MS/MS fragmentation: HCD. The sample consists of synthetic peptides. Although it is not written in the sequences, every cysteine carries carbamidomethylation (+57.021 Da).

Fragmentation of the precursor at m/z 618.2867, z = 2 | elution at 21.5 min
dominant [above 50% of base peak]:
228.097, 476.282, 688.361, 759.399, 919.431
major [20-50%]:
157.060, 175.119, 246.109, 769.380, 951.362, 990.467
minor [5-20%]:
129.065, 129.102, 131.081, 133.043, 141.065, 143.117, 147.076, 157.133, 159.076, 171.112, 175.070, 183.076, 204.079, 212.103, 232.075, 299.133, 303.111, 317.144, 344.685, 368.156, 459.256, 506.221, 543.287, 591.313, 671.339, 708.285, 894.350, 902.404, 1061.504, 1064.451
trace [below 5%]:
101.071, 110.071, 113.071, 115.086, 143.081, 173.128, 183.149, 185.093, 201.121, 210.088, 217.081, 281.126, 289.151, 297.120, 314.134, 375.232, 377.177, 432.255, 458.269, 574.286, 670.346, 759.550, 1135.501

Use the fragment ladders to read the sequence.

In neutral form, the 2+ precursor at m/z 618.2867 has a mass of 1234.559 Da.

Take water plus a proton (19.018) as the start and read the y series from the C-terminus:
y1 175.119: +156.101 = R
y3 375.232: +200.113 = possibly L/I + S, or T + V
y4 476.282: +101.050 = T
y5 591.313: +115.031 = D
y6 688.361: +97.048 = P
y7 759.399: +71.038 = A
y8 919.431: +160.032 = C(+57.02)
y9 990.467: +71.036 = A
y10 1061.504: +71.037 = A
How far from the last y ion to MH+? 174.06 = a gap consistent with S + S

b series, N-terminal end first, starting from the mass of a proton (1.007):
b2 175.070: +174.063 = a gap consistent with S + S
b3 246.109: +71.039 = A
b4 317.144: +71.035 = A

These steps get as far as {174.063}AACAPDT{200.113}R, leaving the gaps open.

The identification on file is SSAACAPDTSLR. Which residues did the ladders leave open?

The gap of 174.063 is SS, calculated 174.064.
The gap of 200.113 is SL, calculated 200.116.
Calculated mass 1234.561 Da; observed 1234.559 Da.

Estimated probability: 0.99
Peaks accounted for:
* 688.361 = y6
* 476.282 = y4
* 228.097 = b3-H2O
* 919.431 = y8
* 759.399 = y7
* 175.119 = y1
* 990.467 = y9
* 157.060 = b2-H2O
* 246.109 = b3
* 232.075 = int(AC)
* 317.144 = b4
* 133.043 = immonium C(cam)
* 204.079 = int(AC-CO)
* 175.070 = b2
* 303.111 = int(AAC)
* 1061.504 = y10
* 147.076 = a2
* 159.076 = int(SA)
* 671.339 = y6-NH3
* 344.685 = y6++
* 299.133 = b4-H2O
* 902.404 = y8-NH3
* 141.065 = int(SA-H2O)
* 591.313 = y5
* 131.081 = int(SA-CO)
* 459.256 = y4-NH3
* 143.081 = int(AA)
* 115.086 = int(AA-CO)
* 375.232 = y3
* 201.121 = int(SL)
* 458.269 = y4-H2O
* 173.128 = int(SL-CO)
* 217.081 = int(DT)
* 574.286 = y5-NH3
* 670.346 = y6-H2O
* 289.151 = a4
* 314.134 = int(PDT)